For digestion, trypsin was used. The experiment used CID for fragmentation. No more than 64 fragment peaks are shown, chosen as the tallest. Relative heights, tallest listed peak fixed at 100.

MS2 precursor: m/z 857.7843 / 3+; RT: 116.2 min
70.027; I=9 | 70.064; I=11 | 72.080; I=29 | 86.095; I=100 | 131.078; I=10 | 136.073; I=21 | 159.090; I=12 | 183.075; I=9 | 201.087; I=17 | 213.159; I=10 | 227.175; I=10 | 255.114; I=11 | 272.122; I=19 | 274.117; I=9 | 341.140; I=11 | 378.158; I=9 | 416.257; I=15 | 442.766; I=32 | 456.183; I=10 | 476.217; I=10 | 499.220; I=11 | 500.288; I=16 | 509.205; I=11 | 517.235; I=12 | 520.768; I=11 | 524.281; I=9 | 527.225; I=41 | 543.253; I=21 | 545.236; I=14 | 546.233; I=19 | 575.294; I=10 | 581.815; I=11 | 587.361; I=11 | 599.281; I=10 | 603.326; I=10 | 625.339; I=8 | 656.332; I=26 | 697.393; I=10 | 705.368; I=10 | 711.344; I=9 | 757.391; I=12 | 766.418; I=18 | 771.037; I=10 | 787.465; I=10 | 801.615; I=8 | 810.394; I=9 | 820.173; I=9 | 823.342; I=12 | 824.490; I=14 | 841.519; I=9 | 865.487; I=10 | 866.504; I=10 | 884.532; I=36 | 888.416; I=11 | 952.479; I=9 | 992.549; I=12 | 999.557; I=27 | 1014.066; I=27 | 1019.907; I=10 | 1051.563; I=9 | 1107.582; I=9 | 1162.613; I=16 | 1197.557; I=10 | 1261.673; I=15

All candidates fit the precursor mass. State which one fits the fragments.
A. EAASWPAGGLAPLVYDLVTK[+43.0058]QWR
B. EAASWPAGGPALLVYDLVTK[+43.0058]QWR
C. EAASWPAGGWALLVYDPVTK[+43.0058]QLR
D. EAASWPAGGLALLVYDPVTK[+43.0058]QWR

Candidate C, EAASWPAGGWALLVYDPVTK[+43.0058]QLR. Matched b and y ion counts: 4 for A, 4 for B, 15 for C and 4 for D.

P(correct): 0.90
Fragment ions: imm(L/I) 86.095, b5-H2O 527.225, y7 884.532, y7^2+ 442.766, imm(V) 72.080, y18^2+ 1014.066, y8 999.557, imm(Y) 136.073, b3 272.122, b2 201.087, y8^2+ 500.288, y9 1162.613, y10 1261.673, y3 416.257, b5 545.236, imm(W) 159.090, y4 587.361, imm(P) 70.064, y9^2+ 581.815, b4-H2O 341.140, b12 1197.557, y7-H2O 866.504, y6 787.465, internal-LV 213.159, internal-LL 227.175, internal-SW 274.117, b2-H2O 183.075